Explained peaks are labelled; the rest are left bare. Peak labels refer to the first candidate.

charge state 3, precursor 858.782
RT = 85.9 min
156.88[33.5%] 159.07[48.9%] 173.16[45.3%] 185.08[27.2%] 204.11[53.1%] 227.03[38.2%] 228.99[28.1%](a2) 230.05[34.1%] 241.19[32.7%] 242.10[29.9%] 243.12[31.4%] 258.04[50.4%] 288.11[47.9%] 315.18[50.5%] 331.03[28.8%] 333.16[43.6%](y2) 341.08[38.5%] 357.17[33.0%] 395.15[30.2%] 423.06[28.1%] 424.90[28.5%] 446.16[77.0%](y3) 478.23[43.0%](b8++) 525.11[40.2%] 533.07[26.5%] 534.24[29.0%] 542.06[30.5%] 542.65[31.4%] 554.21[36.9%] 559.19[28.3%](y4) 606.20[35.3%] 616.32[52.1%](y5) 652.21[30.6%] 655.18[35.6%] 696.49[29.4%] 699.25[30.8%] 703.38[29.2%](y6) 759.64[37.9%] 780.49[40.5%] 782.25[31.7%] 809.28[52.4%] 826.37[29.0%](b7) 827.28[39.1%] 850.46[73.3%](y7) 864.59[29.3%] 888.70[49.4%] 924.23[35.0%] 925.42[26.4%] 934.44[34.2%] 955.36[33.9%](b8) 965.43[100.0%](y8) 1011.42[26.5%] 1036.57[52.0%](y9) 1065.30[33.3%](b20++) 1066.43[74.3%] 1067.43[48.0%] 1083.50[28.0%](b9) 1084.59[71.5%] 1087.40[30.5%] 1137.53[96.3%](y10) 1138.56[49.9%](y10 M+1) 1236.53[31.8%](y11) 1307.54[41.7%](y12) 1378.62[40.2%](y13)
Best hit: QKPELTEEQLAAVTADFSGLLE(+57.02)K
Confidence: 40%
Competing matches: QKPELTEEQLAAVTADFSGLLEK(+57.02) (confidence 35%)
Same sequence; the site is what is uncertain.
Neutral mass: 2573.324 Da

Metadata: Cleaved with trypsin. Acquired with HCD fragmentation. Low-resolution MS/MS; allow 0.5 m/z on fragment masses.